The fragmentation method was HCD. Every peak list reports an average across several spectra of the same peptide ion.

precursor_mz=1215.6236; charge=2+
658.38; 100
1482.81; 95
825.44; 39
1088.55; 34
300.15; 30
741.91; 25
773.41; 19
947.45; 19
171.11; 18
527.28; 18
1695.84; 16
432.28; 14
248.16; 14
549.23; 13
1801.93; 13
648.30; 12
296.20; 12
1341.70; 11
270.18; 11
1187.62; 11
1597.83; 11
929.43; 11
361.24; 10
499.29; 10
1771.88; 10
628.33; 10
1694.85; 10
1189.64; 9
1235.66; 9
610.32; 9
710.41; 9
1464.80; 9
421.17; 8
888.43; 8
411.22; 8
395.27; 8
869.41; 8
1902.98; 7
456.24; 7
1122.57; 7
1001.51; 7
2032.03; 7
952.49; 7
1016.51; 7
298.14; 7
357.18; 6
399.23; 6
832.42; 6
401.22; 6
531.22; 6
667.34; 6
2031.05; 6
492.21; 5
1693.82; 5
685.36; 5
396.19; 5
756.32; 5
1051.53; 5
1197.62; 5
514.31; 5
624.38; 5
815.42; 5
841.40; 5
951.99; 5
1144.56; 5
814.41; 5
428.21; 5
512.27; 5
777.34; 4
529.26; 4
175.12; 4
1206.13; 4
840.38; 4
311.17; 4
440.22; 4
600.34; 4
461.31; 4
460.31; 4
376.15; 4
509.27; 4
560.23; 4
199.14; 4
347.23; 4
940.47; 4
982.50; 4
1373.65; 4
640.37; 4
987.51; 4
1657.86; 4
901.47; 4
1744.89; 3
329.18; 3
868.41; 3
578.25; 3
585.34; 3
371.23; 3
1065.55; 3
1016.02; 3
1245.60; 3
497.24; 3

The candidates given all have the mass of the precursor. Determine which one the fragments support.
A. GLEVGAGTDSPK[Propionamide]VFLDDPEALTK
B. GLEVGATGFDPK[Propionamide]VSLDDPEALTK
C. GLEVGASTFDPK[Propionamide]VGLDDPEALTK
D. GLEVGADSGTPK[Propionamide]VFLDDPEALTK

GLEVGATGFDPK[Propionamide]VSLDDPEALTK, choice B. How many b and y ions match? 17 for A, 22 for B, 16 for C and 16 for D.

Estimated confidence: 99%
Matched peaks: 171.11 -> b2+; 248.16 -> y2+; 298.14 -> internal-PEA; 300.15 -> b3+; 329.18 -> internal-VGAT; 357.18 -> internal-EVGA; 361.24 -> y3+; 371.23 -> a4+; 399.23 -> b4+; 411.22 -> internal-PEAL; 421.17 -> internal-TGFD; 432.28 -> y4+; 456.24 -> b5+; 499.29 -> a6+; 509.27 -> b6-H2O+; 512.27 -> internal-PEALT; 527.28 -> b6+; 600.34 -> a7+; 610.32 -> b7-H2O+; 628.33 -> b7+; 640.37 -> y6-H2O+; 658.38 -> y6+; 667.34 -> b8-H2O+; 685.36 -> b8+; 773.41 -> y7+; 814.41 -> b9-H2O+; 815.42 -> b9-H2O+ isotope; 832.42 -> b9+; 888.43 -> y8+; 929.43 -> b10-H2O+; 947.45 -> b10+; 952.49 -> y17++; 1001.51 -> y9+; 1016.51 -> y19++; 1088.55 -> y10+; 1187.62 -> y11+; 1657.86 -> b16+; 2032.03 -> y19+